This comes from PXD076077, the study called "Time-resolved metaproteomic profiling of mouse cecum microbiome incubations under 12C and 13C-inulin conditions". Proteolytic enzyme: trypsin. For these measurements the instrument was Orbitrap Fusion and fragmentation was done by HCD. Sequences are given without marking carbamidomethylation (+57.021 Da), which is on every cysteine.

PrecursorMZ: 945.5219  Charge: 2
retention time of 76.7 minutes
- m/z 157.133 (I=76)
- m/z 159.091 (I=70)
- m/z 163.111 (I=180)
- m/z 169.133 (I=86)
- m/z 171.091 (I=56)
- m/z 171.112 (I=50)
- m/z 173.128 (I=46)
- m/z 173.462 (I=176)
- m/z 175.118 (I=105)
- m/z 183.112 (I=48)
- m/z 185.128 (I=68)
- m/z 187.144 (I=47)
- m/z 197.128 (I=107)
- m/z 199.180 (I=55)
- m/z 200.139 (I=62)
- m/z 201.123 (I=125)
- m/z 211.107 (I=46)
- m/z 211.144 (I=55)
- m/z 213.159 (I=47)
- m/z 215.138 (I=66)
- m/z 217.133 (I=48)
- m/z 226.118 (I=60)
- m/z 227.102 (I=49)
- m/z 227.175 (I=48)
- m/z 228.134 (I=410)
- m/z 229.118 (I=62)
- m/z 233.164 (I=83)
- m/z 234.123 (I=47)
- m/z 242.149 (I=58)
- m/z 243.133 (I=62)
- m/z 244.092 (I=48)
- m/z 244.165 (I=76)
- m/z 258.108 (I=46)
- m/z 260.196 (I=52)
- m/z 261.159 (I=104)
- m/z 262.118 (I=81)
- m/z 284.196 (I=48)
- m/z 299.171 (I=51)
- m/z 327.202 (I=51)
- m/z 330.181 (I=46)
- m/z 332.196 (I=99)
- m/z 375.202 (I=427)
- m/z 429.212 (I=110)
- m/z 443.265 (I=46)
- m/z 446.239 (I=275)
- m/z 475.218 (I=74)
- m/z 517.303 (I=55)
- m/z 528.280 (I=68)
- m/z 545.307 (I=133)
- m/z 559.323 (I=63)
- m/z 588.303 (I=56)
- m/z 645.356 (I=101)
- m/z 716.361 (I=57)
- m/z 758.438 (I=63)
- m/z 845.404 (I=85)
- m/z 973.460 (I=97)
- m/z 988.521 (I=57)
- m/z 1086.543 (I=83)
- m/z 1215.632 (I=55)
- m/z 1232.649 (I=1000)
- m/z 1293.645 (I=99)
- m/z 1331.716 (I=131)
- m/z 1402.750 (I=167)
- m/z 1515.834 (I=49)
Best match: INFIAVPFTEIQEQIK
Est. probability: 99%
Modified residues: none
Intensity explained: 65%
Bond coverage: 10 of 15
Stretches of unproven order: I1-N2, P7-F8, T9-E10, E13-Q14, I15-K16
Peaks accounted for: 157.133 internal-IA-CO; 169.133 internal-VP-CO; 171.112 internal-AV; 185.128 internal-IA; 197.128 internal-VP; 200.139 a2; 211.107 b2-NH3; 215.138 internal-EI-CO; 228.134 b2; 233.164 internal-FI-CO; 234.123 internal-NF-CO; 242.149 internal-IQ; 243.133 internal-EI; 258.108 internal-QE; 260.196 y2; 261.159 internal-FI; 262.118 internal-NF; 284.196 internal-IAV; 332.196 internal-FIA; 375.202 b3; 446.239 internal-NFIA; 475.218 internal-PFTE; 517.303 y4; 559.323 b5; 588.303 internal-PFTEI; 645.356 y5; 716.361 internal-PFTEIQ; 758.438 y6; 988.521 y8; 1215.632 y10-NH3; 1232.649 y10; 1331.716 y11; 1402.750 y12; 1515.834 y13